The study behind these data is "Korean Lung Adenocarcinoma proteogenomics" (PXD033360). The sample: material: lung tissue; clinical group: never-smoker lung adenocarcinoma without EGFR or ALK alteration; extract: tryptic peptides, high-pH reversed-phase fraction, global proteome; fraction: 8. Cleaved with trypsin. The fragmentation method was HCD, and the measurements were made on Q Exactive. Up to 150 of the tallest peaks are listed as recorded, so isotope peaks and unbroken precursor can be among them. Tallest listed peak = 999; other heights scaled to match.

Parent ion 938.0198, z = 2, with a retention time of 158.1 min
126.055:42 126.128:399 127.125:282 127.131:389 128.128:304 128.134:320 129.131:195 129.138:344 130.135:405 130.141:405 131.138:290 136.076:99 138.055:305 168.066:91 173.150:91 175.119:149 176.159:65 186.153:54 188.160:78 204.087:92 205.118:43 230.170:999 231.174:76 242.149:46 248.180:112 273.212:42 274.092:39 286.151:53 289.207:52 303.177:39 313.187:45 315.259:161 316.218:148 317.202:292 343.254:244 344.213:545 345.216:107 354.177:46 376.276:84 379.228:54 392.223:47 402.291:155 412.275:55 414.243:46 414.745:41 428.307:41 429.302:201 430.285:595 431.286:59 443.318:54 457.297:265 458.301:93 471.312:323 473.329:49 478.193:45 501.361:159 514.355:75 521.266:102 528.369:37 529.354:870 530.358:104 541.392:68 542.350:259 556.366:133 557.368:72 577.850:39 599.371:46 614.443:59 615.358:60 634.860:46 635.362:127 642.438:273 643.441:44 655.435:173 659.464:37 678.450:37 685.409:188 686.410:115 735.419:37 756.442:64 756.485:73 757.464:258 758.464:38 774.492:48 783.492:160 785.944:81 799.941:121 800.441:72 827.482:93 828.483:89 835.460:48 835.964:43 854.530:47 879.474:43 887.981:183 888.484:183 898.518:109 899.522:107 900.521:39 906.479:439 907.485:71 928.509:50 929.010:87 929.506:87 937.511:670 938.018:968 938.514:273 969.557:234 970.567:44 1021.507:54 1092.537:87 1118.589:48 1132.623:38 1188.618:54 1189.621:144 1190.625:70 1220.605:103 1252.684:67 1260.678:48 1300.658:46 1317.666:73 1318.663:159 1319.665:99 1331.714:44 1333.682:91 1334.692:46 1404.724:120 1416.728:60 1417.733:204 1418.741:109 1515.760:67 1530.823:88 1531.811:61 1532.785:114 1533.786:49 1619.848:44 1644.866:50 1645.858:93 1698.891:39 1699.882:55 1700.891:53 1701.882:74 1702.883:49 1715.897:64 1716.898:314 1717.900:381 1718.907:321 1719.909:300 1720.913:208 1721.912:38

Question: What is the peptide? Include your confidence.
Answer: [TMT6plex]-LQALQADYQALQQR [0.99]

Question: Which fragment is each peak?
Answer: 230.170 (whole tag), 938.018 (p^2+), 906.479 (y7), 130.141 (tag reporter), 130.135 (tag reporter), 126.128 (tag reporter), 127.131 (tag reporter), 129.138 (tag reporter), 471.312 (b2), 128.134 (tag reporter), 128.128 (tag reporter), 131.138 (tag reporter), 127.125 (tag reporter), 938.514 (p^2+ iso1), 542.350 (b3), 343.254 (b1), 969.557 (b7), 129.131 (tag reporter), 655.435 (b4), 315.259 (a1), 783.492 (b5), 175.119 (y1), 1404.724 (y12), 1532.785 (y13), 1220.605 (y10), 136.076 (imm. Y), 1333.682 (y11), 1092.537 (y9), 929.010 (p-18^2+), 929.506 (p-18^2+ iso1), 231.174 (whole tag iso1), 514.355 (a3), 907.485 (y7 iso1), 1515.760 (y13-17), 615.358 (y5), 1021.507 (y8), 443.318 (a2), 286.151 (y2-17), 1533.786 (y13 iso1), 1260.678 (b9), 854.530 (b6), 1334.692 (y11 iso1), 313.187 (int QAL), 478.193 (int QADY), 1331.714 (b10), 970.567 (b7 iso1), 303.177 (y2), 1132.623 (b8)

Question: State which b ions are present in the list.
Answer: b1, b2, b3, b4, b5, b6, b7, b8, b9 and b10.

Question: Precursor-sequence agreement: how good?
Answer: +2.0 ppm, based on a calculated m/z of 938.0179.